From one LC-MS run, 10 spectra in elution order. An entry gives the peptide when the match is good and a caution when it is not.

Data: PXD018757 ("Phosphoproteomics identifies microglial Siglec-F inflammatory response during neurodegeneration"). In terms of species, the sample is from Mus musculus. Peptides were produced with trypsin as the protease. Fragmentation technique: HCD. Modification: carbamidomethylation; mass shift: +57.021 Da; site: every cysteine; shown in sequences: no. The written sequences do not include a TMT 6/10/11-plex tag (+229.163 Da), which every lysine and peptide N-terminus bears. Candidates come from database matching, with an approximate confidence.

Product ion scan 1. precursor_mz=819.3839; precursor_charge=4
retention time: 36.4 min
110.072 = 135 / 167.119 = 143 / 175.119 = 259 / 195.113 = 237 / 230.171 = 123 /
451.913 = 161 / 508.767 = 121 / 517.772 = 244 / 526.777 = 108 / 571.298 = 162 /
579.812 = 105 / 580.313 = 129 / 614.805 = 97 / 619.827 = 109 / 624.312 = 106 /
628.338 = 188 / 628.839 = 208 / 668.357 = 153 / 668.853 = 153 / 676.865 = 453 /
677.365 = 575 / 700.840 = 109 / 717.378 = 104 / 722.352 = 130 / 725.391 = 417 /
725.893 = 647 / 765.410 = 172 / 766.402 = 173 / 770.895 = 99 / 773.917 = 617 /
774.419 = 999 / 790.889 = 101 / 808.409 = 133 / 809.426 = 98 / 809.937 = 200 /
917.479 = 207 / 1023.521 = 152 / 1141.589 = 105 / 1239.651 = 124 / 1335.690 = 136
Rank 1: QRSHSGTS[Phospho]PDNT[Phospho]APPPPPPRPQPSHSR
Certainty: long shot, 25%
Close rivals: QRS[Phospho]HSGTS[Phospho]PDNTAPPPPPPRPQPSHSR - long shot, 15%; QRS[Phospho]HSGTSPDNT[Phospho]APPPPPPRPQPSHSR - long shot, 10%; QRSHS[Phospho]GTS[Phospho]PDNTAPPPPPPRPQPSHSR - long shot, 10%; something unlisted - toss-up, 40%
Fragment annotation (top candidate): [(774.419, "y14++ M+1"), (725.893, "y13++ M+1"), (773.917, "y14++"), (677.365, "y12++ M+1"), (676.865, "y12++"), (725.391, "y13++"), (175.119, "y1"), (628.839, "y11++ M+1"), (628.338, "y11++"), (765.410, "y14-NH3++"), (571.298, "y10-NH3++"), (668.853, "y12-NH3++ M+1"), (668.357, "y12-NH3++"), (1335.690, "y12-NH3"), (110.072, "immonium H"), (808.409, "y7"), (580.313, "y10++ M+1"), (230.171, "cleaved tag"), (619.827, "y11-NH3++"), (526.777, "b8-H3PO4++"), (579.812, "y10++"), (1141.589, "y10-NH3")]

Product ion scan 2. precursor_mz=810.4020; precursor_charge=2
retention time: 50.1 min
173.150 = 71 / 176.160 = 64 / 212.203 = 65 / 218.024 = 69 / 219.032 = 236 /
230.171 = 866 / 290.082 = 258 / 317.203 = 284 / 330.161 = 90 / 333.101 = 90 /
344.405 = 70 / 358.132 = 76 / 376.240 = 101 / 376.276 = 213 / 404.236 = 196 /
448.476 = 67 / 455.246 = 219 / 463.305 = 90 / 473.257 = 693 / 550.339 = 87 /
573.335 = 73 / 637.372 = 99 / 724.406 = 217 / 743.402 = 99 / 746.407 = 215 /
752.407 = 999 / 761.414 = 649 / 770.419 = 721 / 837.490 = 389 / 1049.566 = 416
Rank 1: SSS[Phospho]PDLSSSSK
Certainty: near certain, 99%
Close rivals: n/a
Fragment annotation: [(230.171, "cleaved tag"), (473.257, "b3-H3PO4"), (761.414, "parent-H3PO4++"), (1049.566, "y8"), (837.490, "y6"), (317.203, "b1"), (724.406, "y5"), (376.276, "y1"), (404.236, "b2"), (376.240, "a2"), (637.372, "y4"), (463.305, "y2"), (550.339, "y3")]

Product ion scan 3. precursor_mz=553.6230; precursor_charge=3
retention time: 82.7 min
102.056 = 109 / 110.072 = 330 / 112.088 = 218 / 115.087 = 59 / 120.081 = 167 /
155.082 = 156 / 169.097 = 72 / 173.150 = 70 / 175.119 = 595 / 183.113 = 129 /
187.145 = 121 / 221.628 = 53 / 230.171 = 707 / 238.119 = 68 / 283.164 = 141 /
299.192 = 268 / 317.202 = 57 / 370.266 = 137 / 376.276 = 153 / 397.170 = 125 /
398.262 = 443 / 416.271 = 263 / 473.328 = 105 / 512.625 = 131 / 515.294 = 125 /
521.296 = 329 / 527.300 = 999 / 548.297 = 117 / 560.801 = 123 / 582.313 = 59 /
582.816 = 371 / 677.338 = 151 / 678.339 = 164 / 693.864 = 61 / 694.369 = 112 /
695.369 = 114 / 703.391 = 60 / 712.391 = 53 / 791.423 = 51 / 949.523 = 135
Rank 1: S[Phospho]VPGTTLESFRR
Certainty: toss-up, 60%
Close rivals: SVPGT[Phospho]TLESFRR - long shot, 20%; SVPGTT[Phospho]LESFRR - long shot, 10%
Fragment annotation (top candidate): [(230.171, "cleaved tag"), (175.119, "y1"), (398.262, "b2-H3PO4"), (112.088, "immonium R-NH3"), (120.081, "immonium F"), (677.338, "y5-NH3"), (283.164, "y4++"), (397.170, "b1"), (548.297, "y4-NH3"), (694.369, "y5"), (102.056, "immonium E"), (582.313, "y10++")]

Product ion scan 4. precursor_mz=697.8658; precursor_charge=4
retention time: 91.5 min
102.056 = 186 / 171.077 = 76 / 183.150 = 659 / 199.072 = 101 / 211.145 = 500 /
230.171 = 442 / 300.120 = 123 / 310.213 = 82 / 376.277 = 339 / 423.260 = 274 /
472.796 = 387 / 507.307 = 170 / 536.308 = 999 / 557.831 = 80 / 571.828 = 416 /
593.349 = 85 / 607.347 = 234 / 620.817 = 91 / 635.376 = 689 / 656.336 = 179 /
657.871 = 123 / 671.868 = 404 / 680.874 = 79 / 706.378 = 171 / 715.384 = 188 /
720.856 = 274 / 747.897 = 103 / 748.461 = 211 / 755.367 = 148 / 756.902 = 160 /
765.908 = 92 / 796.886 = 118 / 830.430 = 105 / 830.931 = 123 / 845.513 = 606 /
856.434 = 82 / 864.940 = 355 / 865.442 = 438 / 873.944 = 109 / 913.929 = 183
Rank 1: LKEDS[Phospho]EAESTESVPLVCK
Certainty: near certain, 99%
Close rivals: n/a
Fragment annotation: [(536.308, "y2"), (635.376, "y3"), (183.150, "int. PL-CO"), (845.513, "y5"), (211.145, "int. PL"), (230.171, "cleaved tag"), (571.828, "b6-H3PO4++"), (671.868, "b8-H3PO4++"), (472.796, "b4++"), (376.277, "y1"), (720.856, "b8++"), (423.260, "y5++"), (607.347, "b7-H3PO4++"), (748.461, "y4"), (715.384, "b9-H3PO4++"), (102.056, "immonium E"), (913.929, "b12-H2O++"), (656.336, "b7++"), (507.307, "b5-H3PO4++"), (755.367, "b9-H2O++"), (830.931, "b11-H3PO4++ M+1"), (873.944, "b12-H3PO4++"), (830.430, "b11-H3PO4++"), (765.908, "b10-H3PO4++"), (620.817, "b6++"), (310.213, "int. VPL")]

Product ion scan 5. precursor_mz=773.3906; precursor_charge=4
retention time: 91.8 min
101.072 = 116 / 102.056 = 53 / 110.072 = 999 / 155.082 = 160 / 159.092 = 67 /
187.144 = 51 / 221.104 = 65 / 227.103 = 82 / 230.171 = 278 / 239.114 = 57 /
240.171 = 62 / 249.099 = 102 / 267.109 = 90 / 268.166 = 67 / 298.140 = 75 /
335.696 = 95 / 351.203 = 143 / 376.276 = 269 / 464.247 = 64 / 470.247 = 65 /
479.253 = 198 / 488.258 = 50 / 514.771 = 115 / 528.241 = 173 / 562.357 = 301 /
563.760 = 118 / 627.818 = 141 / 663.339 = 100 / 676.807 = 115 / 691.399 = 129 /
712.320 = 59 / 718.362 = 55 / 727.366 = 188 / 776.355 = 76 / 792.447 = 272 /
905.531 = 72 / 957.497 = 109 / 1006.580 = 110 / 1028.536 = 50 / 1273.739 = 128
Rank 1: RQSS[Phospho]TADAPEAQHEPGITITEWK
Certainty: toss-up, 60%
Close rivals: RQS[Phospho]STADAPEAQHEPGITITEWK - long shot, 30%
Fragment annotation (top candidate): [(110.072, "immonium H"), (562.357, "y2"), (230.171, "cleaved tag"), (792.447, "y4"), (376.276, "y1"), (479.253, "b7-H3PO4++"), (727.366, "b12-H3PO4++"), (528.241, "b7++"), (155.082, "int. PG"), (627.818, "b10-H3PO4++"), (691.399, "y3"), (1273.739, "y9"), (563.760, "b8++"), (101.072, "immonium Q"), (514.771, "b8-H3PO4++"), (676.807, "b10++"), (1006.580, "y6"), (957.497, "b7-H3PO4"), (249.099, "int. HE-H2O"), (663.339, "b11-H3PO4++"), (335.696, "b4-H3PO4++"), (267.109, "int. HE"), (227.103, "int. PE"), (776.355, "b12++"), (298.140, "int. APE"), (905.531, "y5"), (268.166, "int. PGI"), (159.092, "immonium W"), (712.320, "b11++"), (239.114, "int. HE-CO"), (102.056, "immonium E"), (1028.536, "b8-H3PO4")]

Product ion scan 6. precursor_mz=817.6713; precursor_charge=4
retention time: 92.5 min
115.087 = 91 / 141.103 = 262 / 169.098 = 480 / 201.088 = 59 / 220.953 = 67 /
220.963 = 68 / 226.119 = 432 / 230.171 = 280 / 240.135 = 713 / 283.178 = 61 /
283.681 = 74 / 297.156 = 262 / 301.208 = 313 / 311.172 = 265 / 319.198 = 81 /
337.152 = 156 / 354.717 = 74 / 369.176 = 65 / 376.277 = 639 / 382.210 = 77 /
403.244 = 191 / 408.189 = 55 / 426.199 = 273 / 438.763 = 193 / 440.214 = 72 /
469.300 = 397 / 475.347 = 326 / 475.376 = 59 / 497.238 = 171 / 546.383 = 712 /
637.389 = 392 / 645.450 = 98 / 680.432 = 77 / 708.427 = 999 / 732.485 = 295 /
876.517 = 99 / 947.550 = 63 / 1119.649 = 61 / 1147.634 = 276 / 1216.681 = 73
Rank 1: APAPAAPAAAEPQAEAPAAAASS[Phospho]EQSVAVK
Certainty: toss-up, 45%
Close rivals: APAPAAPAAAEPQAEAPAAAAS[Phospho]SEQSVAVK - toss-up, 45%
Fragment annotation (top candidate): [(708.427, "b6"), (240.135, "int. APA"), (546.383, "y3"), (376.277, "y1"), (169.098, "int. PA"), (226.119, "int. PQ"), (469.300, "b3"), (637.389, "b5"), (475.347, "y2"), (301.208, "b1"), (732.485, "y5"), (230.171, "cleaved tag"), (1147.634, "b11"), (426.199, "int. AEPQ"), (311.172, "int. APAA"), (141.103, "int. PA-CO"), (297.156, "int. PQA"), (497.238, "int. PQAEA"), (876.517, "b8"), (645.450, "y4"), (382.210, "int. PAAAA"), (680.432, "a6"), (1216.681, "y10-H3PO4"), (440.214, "int. PAAAE"), (369.176, "int. AAEP"), (947.550, "b9"), (201.088, "int. AE")]

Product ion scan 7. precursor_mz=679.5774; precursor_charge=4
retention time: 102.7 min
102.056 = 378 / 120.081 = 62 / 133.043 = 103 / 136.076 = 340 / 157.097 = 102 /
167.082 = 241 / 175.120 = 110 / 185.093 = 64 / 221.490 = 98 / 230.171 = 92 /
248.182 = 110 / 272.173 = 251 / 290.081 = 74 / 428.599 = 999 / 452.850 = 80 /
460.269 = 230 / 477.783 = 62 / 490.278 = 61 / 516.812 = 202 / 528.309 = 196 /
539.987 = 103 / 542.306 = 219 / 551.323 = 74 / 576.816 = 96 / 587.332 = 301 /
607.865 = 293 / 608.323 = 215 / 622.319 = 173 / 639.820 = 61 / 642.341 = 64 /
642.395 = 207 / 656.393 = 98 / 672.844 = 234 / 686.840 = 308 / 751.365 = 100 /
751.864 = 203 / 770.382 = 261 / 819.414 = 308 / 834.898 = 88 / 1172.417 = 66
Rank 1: ERPQLTECEEPSIYS[Phospho]PAFPR
Certainty: very likely, 90%
Close rivals: ERPQLTECEEPSIY[Phospho]SPAFPR - long shot, 10%
Fragment annotation (top candidate): [(102.056, "immonium E"), (136.076, "immonium Y"), (686.840, "b9++"), (819.414, "y7-H3PO4"), (587.332, "y5"), (272.173, "y2"), (542.306, "b7++"), (622.319, "b8++"), (175.120, "y1"), (133.043, "immonium C(cam)"), (751.365, "b10++"), (230.171, "cleaved tag"), (834.898, "b12-NH3++"), (477.783, "b6++"), (120.081, "immonium F"), (490.278, "y4")]

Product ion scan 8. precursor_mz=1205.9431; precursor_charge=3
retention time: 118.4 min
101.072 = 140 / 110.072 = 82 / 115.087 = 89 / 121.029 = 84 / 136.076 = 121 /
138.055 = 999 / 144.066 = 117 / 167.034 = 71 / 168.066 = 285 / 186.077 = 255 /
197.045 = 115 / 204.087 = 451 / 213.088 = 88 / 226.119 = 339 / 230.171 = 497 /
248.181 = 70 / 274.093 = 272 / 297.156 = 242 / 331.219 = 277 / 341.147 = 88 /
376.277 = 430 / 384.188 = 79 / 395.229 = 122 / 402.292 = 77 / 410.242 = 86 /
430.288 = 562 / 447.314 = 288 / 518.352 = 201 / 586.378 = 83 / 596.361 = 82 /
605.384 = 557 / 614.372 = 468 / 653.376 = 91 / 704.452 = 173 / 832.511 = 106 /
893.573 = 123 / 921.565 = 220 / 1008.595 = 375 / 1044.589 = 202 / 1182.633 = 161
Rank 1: TVPSPPISPQALVEGENDEQSS[Phospho]PDQVSAAK
Certainty: likely, 70%
Close rivals: TVPSPPISPQALVEGENDEQS[Phospho]SPDQVSAAK - long shot, 20%
Fragment annotation (top candidate): [(430.288, "b2"), (605.384, "y4"), (230.171, "cleaved tag"), (614.372, "b4"), (376.277, "y1"), (1008.595, "b8"), (226.119, "int. PQ"), (447.314, "y2"), (331.219, "b1"), (297.156, "int. PQA"), (921.565, "b7"), (1044.589, "y8"), (518.352, "y3"), (704.452, "y5"), (101.072, "immonium Q"), (893.573, "a7"), (395.229, "int. SPPI"), (832.511, "y6"), (341.147, "int. PDQ"), (213.088, "int. PD"), (410.242, "int. PQAL"), (586.378, "a4"), (596.361, "b4-H2O"), (384.188, "int. SPQA"), (402.292, "a2")]

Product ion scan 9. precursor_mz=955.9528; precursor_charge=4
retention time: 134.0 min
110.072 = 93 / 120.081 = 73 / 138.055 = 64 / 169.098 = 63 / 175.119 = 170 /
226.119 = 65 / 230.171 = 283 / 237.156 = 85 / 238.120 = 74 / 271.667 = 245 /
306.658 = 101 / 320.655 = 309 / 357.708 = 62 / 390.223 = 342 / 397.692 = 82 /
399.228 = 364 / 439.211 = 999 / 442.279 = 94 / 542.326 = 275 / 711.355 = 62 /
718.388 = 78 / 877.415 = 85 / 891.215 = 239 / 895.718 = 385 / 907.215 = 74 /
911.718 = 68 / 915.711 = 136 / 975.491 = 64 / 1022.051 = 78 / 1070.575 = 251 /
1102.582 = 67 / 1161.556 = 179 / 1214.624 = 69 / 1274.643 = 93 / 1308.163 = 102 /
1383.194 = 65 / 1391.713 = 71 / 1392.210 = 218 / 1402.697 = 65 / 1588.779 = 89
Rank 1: SRS[Phospho]PGT[Phospho]PAGEGSGSPPKWQIGEQEFEALM[Oxidation]R
Certainty: toss-up, 40%
Close rivals: SRS[Phospho]PGTPAGEGSGS[Phospho]PPKWQIGEQEFEALM[Oxidation]R - long shot, 15%; something unlisted - toss-up, 45%
Fragment annotation (top candidate): [(439.211, "b6-H3PO4++"), (320.655, "b3++"), (230.171, "cleaved tag"), (542.326, "b3-H3PO4"), (1070.575, "y16-CH4SO++"), (271.667, "b3-H3PO4++"), (1161.556, "y10-CH4SO"), (175.119, "y1"), (442.279, "y4-CH4SO"), (1274.643, "y11-CH4SO"), (1588.779, "y13-CH4SO"), (877.415, "b6-H3PO4"), (237.156, "b2++"), (397.692, "b5++"), (718.388, "y6-CH4SO"), (120.081, "immonium F"), (1102.582, "y16++"), (226.119, "int. PAG"), (1402.697, "y12-CH4SO"), (975.491, "y8-CH4SO")]

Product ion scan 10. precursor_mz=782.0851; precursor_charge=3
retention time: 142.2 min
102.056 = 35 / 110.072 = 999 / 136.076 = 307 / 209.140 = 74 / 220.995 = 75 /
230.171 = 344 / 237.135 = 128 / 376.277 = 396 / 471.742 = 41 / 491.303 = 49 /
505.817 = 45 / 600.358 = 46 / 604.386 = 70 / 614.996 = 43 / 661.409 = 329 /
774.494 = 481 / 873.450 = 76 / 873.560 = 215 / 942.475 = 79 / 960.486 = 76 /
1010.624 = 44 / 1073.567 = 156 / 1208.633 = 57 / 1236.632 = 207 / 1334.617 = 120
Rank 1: S[Phospho]LSTSGESLYHVLGLDK
Certainty: toss-up, 45%
Close rivals: SLS[Phospho]TSGESLYHVLGLDK - long shot, 15%; SLST[Phospho]SGESLYHVLGLDK - long shot, 15%; SLSTS[Phospho]GESLYHVLGLDK - long shot, 15%
Fragment annotation (top candidate): [(110.072, "immonium H"), (774.494, "y5"), (376.277, "y1"), (230.171, "cleaved tag"), (661.409, "y4"), (136.076, "immonium Y"), (873.560, "y6"), (1236.632, "b10-H3PO4"), (1073.567, "b9-H3PO4"), (237.135, "int. HV"), (1334.617, "b10"), (873.450, "b7-H3PO4"), (960.486, "b8-H3PO4"), (209.140, "int. HV-CO"), (604.386, "y3"), (491.303, "y2"), (600.358, "b4-H3PO4"), (505.817, "y7++"), (1010.624, "y7"), (102.056, "immonium E")]